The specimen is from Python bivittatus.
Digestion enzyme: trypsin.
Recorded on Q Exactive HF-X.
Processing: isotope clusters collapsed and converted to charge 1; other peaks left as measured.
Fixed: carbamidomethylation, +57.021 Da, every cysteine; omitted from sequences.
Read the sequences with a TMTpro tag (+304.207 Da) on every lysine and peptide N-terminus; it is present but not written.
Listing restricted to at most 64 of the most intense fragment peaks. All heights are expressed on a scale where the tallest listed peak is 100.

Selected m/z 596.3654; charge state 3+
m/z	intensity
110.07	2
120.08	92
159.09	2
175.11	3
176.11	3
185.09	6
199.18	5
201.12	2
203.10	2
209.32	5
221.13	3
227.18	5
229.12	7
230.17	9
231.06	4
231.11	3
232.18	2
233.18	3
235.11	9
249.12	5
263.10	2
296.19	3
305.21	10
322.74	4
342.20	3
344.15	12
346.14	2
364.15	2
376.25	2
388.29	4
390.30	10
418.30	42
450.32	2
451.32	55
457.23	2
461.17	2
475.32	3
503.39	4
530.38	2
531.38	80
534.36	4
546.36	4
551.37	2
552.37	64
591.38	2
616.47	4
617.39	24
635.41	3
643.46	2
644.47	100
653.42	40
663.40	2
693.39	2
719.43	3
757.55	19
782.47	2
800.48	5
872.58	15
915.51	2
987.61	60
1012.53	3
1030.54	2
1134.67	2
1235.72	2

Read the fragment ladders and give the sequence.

The precursor's neutral mass is 1786.074 Da, given m/z 596.3654 and charge 3+.

y series (read from the C-terminus; start 19.018, water plus a proton):
y1 451.32: +432.30 = K(+304.21)
y2 552.37: +101.05 = T
y3 653.42: +101.05 = T
y4 800.48: +147.06 = F
y5 915.51: +115.03 = D
y6 1030.54: +115.03 = D
Remaining mass between the last y ion and MH+: 756.54 = a gap that this step does not resolve

b series read N-terminus first; origin at a proton (1.007):
b1 418.30: +417.29 = L/I with the terminal +304.21
b2 531.38: +113.08 = L/I
b3 644.47: +113.09 = L/I
b4 757.55: +113.08 = L/I
b5 872.58: +115.03 = D
b6 987.61: +115.03 = D
b7 1134.67: +147.06 = F
b8 1235.72: +101.05 = T
The last b ion falls 533.35 short of MH+ minus water, which corresponds to possibly K(+304.21) + T

Calculated mass 1786.074 Da; matched peptide IILLDDFTTK. Caveat: nothing in these steps tells L from I.

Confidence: 99%
Ion assignments: 120.08 -> immonium F; 175.11 -> internal TT-CO; 185.09 -> internal TT-H2O; 199.18 -> internal IL-CO; 201.12 -> internal LD-CO; 203.10 -> internal TT; 221.13 -> internal FT-CO; 227.18 -> internal IL; 229.12 -> internal LD; 231.06 -> internal DD; 231.11 -> internal FT-H2O; 235.11 -> internal DF-CO; 249.12 -> internal FT; 263.10 -> internal DF; 305.21 -> tag ion; 342.20 -> internal LLD; 344.15 -> internal LDD; 346.14 -> internal DFT-H2O; 364.15 -> internal DFT; 390.30 -> a1; 418.30 -> b1; 451.32 -> y1; 457.23 -> internal LLDD; 503.39 -> a2; 531.38 -> b2; 534.36 -> y2-H2O; 552.37 -> y2; 616.47 -> a3; 635.41 -> y3-H2O; 644.47 -> b3; 653.42 -> y3; 757.55 -> b4; 782.47 -> y4-H2O; 800.48 -> y4; 872.58 -> b5; 915.51 -> y5; 987.61 -> b6; 1012.53 -> y6-H2O; 1030.54 -> y6; 1134.67 -> b7; 1235.72 -> b8